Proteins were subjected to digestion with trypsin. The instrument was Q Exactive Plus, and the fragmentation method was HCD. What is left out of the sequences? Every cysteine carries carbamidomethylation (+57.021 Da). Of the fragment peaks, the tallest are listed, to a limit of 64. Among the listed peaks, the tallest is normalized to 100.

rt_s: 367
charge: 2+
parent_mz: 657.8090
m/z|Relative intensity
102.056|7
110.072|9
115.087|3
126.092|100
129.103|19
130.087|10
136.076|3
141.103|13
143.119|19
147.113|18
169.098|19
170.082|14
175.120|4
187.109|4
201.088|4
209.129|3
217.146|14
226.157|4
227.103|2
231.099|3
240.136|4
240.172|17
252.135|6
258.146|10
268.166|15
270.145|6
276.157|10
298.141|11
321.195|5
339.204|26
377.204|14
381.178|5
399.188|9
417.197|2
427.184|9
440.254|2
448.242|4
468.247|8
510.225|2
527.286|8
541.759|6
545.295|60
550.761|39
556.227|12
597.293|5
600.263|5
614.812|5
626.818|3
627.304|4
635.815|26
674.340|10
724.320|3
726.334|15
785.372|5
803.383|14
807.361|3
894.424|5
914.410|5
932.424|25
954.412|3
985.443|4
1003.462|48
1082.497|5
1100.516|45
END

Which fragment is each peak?
147.113  y1 +K
276.157  y2 +E
377.204  y3 +T
448.242  y4 +A
545.295  y5 +P
674.340  y6 +E
803.383  y7 +E
932.424  y8 +E
1003.462  y9 +A
1100.516  y10 +P
550.761  y10²⁺
129.103  y1-H2O
130.087  y1-NH3
258.146  y2-H2O
527.286  y5-H2O
785.372  y7-H2O
914.410  y8-H2O
985.443  y9-H2O
1082.497  y10-H2O
541.759  y10-H2O²⁺
187.109  a1
141.103  internal PA-CO
169.098  internal PA
201.088  internal AE
227.103  internal EP
231.099  internal TE
252.135  internal PAT-H2O
270.145  internal PAT
298.141  internal PAE
399.188  internal EPAT
427.184  internal PAEE
556.227  internal PAEEE
102.056  E immonium

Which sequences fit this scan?
K(mal)PAEEEPATEK (prob. 99%)

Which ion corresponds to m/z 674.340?
m/z 674.340: y6, the last 6 residues (EPATEK), charge 1+.